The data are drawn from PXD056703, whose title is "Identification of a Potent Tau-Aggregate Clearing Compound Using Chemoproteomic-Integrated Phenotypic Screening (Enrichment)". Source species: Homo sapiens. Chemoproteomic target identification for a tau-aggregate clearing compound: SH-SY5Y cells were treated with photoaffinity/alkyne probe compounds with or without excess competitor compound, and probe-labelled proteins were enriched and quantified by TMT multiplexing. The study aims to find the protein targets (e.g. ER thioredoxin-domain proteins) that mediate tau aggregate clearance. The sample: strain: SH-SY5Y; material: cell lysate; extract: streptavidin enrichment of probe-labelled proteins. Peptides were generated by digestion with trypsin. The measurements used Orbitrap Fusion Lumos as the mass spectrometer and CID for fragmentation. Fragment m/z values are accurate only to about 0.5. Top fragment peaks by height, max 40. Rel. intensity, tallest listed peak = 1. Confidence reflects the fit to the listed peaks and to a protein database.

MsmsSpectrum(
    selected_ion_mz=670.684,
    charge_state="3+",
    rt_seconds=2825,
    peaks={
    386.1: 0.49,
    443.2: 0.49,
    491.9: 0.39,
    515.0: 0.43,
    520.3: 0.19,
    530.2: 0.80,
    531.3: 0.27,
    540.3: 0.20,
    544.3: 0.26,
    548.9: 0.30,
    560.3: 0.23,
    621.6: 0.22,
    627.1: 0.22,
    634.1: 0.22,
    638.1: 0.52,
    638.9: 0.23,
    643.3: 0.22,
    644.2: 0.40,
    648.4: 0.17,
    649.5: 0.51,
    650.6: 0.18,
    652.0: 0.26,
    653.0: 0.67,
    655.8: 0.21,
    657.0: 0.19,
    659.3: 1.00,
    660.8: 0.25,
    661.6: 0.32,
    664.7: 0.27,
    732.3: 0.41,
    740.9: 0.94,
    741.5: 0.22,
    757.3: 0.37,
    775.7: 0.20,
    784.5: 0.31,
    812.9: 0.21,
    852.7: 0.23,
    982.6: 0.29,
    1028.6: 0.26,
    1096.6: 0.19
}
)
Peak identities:
386.1  y4
443.2  y5 +G
530.2  y6 +S
643.3  y7 +L
757.3  y8 +N
982.6  y10 +PQ
491.9  y10^2
520.3  y11^2 +G
1096.6  y12 +G
548.9  y12^2
544.3  b2 +WK(+229.16)
1028.6  b8
515.0  b8^2
740.9  b12^2
784.5  b13^2 +S
812.9  b14^2 +G
664.7  parent-H2O^3
531.3  y6 M+1
Putative IDs:
1. WK(+229.16)EPGSGGPQNLSGPGGR, almost certain, 99%
Modified residues: a TMT 6/10/11-plex tag on K2; Formula: C84[13C]4H137N26[15N]O27; Calculated mass: 2009.0282 Da; Backbone bonds with an ion: 9 of 17; Species: Homo sapiens; Observed mass: 2009.030 Da; Stretches of unproven order: W1-K2, E3-S6, P9-Q10, P15-R18